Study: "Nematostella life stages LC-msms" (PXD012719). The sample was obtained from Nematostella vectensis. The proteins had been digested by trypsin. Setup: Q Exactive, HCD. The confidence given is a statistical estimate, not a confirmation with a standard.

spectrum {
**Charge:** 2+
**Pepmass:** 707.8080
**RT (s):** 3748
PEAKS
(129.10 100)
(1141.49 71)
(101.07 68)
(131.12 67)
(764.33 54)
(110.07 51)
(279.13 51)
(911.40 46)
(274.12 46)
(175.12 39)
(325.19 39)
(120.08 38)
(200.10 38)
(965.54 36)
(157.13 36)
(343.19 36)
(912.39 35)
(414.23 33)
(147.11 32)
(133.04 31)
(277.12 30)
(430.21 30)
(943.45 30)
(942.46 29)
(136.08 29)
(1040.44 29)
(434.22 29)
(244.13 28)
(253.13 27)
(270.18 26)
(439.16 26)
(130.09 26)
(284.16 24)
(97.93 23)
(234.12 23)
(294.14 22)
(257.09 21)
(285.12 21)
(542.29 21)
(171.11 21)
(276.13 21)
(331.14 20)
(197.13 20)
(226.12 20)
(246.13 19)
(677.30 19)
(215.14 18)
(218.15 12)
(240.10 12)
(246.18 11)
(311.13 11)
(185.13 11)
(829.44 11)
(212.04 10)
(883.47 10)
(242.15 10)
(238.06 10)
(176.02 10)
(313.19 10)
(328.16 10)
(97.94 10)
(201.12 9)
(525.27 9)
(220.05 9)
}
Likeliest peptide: LC[Carbamidomethyl]TEFSQDC[Carbamidomethyl]VR (prob. 0.99)
PTMs: carbamidomethylation on C2 and carbamidomethylation on C9; Elemental formula: C57H91N17O21S2; Precursor mass error: -0.2 ppm; Matched intensity: 27%; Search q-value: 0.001; Protein match: DUF3456 domain-containing protein (NEMVEDRAFT_v1g240423, A7RSQ2); Species: Nematostella vectensis
Peak annotations: immonium Q at 101.07, immonium F at 120.08, immonium C(cam) at 133.04, y1+ at 175.12, a2+ at 246.13, b2+ at 274.12, y3+ at 434.22, y5+ at 677.30, y6+ at 764.33, y7+ at 911.40, y8+ at 1040.44, y9+ at 1141.49